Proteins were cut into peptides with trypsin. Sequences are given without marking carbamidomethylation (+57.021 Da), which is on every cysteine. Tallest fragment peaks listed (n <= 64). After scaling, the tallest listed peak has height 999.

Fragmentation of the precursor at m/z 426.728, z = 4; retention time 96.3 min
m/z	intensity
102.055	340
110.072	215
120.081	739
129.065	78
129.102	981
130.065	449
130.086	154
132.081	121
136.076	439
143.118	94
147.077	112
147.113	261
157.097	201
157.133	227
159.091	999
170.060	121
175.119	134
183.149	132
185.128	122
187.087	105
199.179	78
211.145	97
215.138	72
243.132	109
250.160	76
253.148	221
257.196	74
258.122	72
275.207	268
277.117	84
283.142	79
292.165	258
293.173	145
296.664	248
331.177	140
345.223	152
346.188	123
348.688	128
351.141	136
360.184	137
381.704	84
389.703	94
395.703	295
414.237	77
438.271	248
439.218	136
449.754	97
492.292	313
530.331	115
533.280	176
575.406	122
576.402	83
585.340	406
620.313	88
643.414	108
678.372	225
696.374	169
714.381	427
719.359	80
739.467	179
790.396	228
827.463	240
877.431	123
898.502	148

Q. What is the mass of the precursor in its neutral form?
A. 1702.883 Da, found by subtracting 1.00728 from the m/z and multiplying the difference by 4.

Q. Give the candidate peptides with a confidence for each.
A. SPQHGLWALEFYKK
Estimated confidence: near certain
Other contenders: n/a

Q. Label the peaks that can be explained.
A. imm E 102.055, imm H 110.072, imm F 120.081, y1-H2O 129.102, y1-NH3 130.086, imm Y 136.076, y1 147.113, a2 157.097, int AL-CO 157.133, imm W 159.091, int AL 185.128, int LE-CO 215.138, int LE 243.132, y2-H2O 257.196, int WA 258.122, y2 275.207, int EF 277.117, int YK 292.165, y4++ 293.173, y5-H2O++ 348.688, y6++ 414.237, y3 438.271, b8++ 439.218, y7++ 449.754, int PQHGL 533.280, y4 585.340, b6 620.313, y11++ 696.374, y5 714.381, int PQHGLW 719.359, y6 827.463, b8 877.431, y7 898.502